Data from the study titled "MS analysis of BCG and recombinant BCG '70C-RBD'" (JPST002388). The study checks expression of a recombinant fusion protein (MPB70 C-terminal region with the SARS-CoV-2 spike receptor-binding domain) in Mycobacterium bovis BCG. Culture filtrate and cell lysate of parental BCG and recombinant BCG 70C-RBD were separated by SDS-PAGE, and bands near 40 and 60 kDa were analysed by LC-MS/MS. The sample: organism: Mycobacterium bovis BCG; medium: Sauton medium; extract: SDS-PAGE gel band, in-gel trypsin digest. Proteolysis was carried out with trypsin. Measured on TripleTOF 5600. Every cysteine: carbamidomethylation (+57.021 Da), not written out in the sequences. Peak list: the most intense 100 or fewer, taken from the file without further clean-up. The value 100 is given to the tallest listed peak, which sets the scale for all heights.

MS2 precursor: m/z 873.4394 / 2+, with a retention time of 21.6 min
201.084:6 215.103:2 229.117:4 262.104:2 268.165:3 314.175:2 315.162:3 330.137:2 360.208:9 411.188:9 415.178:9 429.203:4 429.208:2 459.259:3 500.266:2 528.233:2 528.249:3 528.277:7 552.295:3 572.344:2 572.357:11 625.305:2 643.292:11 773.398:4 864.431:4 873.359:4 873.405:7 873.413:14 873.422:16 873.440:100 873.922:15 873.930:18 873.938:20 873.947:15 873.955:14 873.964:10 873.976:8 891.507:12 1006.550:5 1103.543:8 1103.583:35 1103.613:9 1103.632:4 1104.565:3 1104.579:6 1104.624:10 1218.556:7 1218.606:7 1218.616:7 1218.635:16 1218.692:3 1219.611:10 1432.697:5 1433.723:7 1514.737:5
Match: EAIDVDPDGYVLVQGR (prob. 99%)
Modified residues: none
Precursor mass error: +0.6 ppm
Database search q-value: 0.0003
Order not shown by the fragments: E1-A2, G9-V11, G15-R16
Interpreted peaks:
- b2, 201.084
- DV internal, 215.103
- ID internal, 229.117
- b3, 314.175
- y3, 360.208
- b4-18, 411.188
- b4, 429.203
- y4, 459.259
- a5, 500.266
- b5, 528.277
- y10^2, 552.295
- y5, 572.357
- b6-18, 625.305
- b6, 643.292
- y14^2, 773.398
- p-18^2, 864.431
- p^2, 873.440
- p^2 13C, 873.930
- p^2 13C, 873.938
- y8, 891.507
- y9, 1006.550
- y10, 1103.583
- y11, 1218.616
- y13, 1432.697
- y13 13C, 1433.723
- b14, 1514.737